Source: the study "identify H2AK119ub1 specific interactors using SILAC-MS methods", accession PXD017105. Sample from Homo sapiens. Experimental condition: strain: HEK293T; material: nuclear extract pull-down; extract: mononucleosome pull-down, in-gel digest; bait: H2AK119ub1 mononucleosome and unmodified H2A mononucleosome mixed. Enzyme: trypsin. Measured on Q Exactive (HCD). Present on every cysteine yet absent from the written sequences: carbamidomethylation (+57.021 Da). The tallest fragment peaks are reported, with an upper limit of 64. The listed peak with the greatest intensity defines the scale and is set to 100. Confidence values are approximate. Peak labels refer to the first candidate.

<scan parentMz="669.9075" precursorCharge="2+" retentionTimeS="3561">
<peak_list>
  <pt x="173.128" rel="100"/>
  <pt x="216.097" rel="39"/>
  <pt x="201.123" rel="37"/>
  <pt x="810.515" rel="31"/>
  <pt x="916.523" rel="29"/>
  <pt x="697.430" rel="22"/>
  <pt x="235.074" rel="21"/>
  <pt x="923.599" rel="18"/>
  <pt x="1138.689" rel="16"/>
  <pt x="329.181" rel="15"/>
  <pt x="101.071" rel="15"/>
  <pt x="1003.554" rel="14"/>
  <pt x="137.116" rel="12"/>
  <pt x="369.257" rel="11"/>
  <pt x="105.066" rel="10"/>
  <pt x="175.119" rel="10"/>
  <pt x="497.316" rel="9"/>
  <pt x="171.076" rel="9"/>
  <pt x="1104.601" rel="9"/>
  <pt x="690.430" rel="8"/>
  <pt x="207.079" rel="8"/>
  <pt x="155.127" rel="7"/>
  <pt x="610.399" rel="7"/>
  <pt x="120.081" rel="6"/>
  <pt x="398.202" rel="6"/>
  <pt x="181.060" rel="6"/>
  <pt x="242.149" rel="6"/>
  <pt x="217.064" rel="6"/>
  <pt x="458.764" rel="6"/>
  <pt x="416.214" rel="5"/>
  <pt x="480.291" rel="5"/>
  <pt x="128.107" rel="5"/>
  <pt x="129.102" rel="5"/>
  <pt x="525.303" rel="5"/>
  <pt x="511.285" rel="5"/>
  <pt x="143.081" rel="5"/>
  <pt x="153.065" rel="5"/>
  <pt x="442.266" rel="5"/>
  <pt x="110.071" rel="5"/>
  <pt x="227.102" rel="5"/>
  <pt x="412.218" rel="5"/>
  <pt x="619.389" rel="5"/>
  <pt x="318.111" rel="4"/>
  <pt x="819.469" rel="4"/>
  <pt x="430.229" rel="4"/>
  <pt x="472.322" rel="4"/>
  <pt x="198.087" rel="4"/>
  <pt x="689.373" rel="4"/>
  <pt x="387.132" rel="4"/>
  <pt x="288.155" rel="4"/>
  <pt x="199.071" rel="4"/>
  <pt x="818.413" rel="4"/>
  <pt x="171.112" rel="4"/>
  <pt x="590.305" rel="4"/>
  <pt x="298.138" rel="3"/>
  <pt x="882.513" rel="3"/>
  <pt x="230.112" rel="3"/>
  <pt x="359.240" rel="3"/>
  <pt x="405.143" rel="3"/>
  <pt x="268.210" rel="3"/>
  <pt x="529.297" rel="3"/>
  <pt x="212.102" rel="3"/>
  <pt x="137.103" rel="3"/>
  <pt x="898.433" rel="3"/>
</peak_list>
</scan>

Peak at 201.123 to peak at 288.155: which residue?
The spacing comes out at 87.032. That corresponds to serine (S), residue mass 87.032.

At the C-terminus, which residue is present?
Residue: lysine (K).

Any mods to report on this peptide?
Yes (a heavy SILAC label on K12).

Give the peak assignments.
101.07  Imm-Q
137.12  y1-H2O
155.13  y1
173.13  a2
198.09  int(SQ-H2O)
201.12  b2
212.10  int(QT-H2O)
216.10  int(SQ)
230.11  int(QT)
242.15  int(QI)
268.21  y2
288.16  b3
329.18  int(SQI)
369.26  y3
398.20  b4-H2O
416.21  b4
430.23  int(SLQT)
442.27  int(SQII)
480.29  y4-NH3
497.32  y4
511.29  b5-H2O
529.30  b5
610.40  y5
619.39  y11^2
697.43  y6
810.52  y7
923.60  y8
1138.69  y10

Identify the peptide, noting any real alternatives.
{"TVSQIISLQTLK(+8)": "high"}

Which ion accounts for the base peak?
The ion at m/z 173.128 is a2, corresponding to the first 2 residues (TV), charge 1+, minus CO.